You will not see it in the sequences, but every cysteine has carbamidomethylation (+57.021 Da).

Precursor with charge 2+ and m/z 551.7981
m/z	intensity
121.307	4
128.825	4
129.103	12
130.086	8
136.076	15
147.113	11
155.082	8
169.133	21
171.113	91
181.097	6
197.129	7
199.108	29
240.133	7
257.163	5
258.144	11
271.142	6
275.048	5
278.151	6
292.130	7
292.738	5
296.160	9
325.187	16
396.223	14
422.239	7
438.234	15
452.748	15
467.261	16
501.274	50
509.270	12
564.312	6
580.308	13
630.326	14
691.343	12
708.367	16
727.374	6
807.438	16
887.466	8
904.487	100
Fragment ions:
m/z 129.103: y1-H2O+
m/z 130.086: y1-NH3+
m/z 136.076: imm Y
m/z 147.113: y1+
m/z 169.133: int. PV-CO
m/z 171.113: a2+
m/z 181.097: b2-H2O+
m/z 197.129: int. PV
m/z 199.108: b2+
m/z 258.144: y2-NH3+
m/z 271.142: int. QAA
m/z 278.151: b3-H2O+
m/z 292.130: int. YQ
m/z 296.160: b3+
m/z 325.187: int. PVQ
m/z 396.223: int. PVQA
m/z 422.239: int. PPVQ
m/z 438.234: y3+
m/z 452.748: y8++
m/z 467.261: int. PVQAA
m/z 501.274: y9++
m/z 509.270: y4+
m/z 564.312: int. PPVQAA
m/z 580.308: y5+
m/z 630.326: int. PVQAAY
m/z 691.343: y6-NH3+
m/z 708.367: y6+
m/z 807.438: y7+
m/z 887.466: y8-NH3+
m/z 904.487: y8+
Candidate peptides:
#1 TPPVQAAYQK (0.99)
Modified residues: none
Elemental formula: C50H79N13O15
Calculated mass: 1101.5819 Da
Matched intensity: 93%
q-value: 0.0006
Organism: Homo sapiens
Neutral mass: 1101.582 Da
Specificity: one end was not made by the enzyme

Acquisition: Species of origin: Homo sapiens. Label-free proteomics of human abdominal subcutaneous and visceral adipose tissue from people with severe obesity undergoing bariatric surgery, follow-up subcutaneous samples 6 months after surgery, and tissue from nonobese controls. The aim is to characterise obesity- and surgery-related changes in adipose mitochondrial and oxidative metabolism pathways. The peptides result from digestion with trypsin. Recorded with HCD fragmentation (instrument: Q Exactive HF).